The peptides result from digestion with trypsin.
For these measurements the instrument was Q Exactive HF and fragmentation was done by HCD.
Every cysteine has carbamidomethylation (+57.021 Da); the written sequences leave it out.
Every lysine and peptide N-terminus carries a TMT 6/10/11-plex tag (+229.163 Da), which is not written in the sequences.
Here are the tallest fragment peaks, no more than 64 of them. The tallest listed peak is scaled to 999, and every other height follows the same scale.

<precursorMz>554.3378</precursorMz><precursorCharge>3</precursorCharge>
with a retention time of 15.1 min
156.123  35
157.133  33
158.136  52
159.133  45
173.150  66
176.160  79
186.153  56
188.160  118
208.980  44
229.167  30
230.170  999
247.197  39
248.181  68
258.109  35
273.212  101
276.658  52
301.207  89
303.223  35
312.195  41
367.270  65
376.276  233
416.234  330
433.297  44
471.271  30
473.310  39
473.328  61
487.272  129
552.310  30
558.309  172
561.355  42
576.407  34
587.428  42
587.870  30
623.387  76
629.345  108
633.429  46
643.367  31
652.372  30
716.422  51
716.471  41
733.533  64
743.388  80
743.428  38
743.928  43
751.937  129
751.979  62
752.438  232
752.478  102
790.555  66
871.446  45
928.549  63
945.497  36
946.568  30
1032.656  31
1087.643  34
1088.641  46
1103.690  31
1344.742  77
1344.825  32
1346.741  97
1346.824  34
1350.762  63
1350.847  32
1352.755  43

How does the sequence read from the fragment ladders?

Precursor m/z = 554.3378, charge = 3+, neutral mass = 1659.992 Da.

y series from the C-terminal end, starting value H2O + H+ (19.018):
y1 376.276: +357.258 = K(+229.16)
y2 733.533: +357.257 = K(+229.16)
y3 790.555: +57.022 = G
y5 1032.656: +242.101 = maybe N + Q; order not shown
y6 1103.690: +71.034 = A
Delta mass, final y ion to intact peptide (MH+): 557.31 = residues left unassigned

Reading the b ions from the N-terminus, with a proton (1.007) as the start:
b1 301.207: +300.200 = A with the terminal +229.16
b2 416.234: +115.027 = D
b3 487.272: +71.038 = A
b4 558.309: +71.037 = A
b5 629.345: +71.036 = A
b6 743.388: +114.043 = N
b7 871.446: +128.058 = Q
From the last b ion to the whole peptide (MH+ - H2O): 771.54 = residues left unassigned

This spectrum was matched to ADAAANQGKK, which has a computed mass of 1659.988 Da.

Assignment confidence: 0.99
Peak identities: 230.170: intact tag; 416.234: b2; 376.276: y1; 558.309: b4; 487.272: b3; 629.345: b5; 273.212: a1; 301.207: b1; 743.388: b6; 623.387: y8²⁺; 790.555: y3; 367.270: y2²⁺; 733.533: y2; 871.446: b7; 258.109: internal-DAA; 1032.656: y5; 643.367: b9²⁺; 1103.690: y6; 587.870: y7²⁺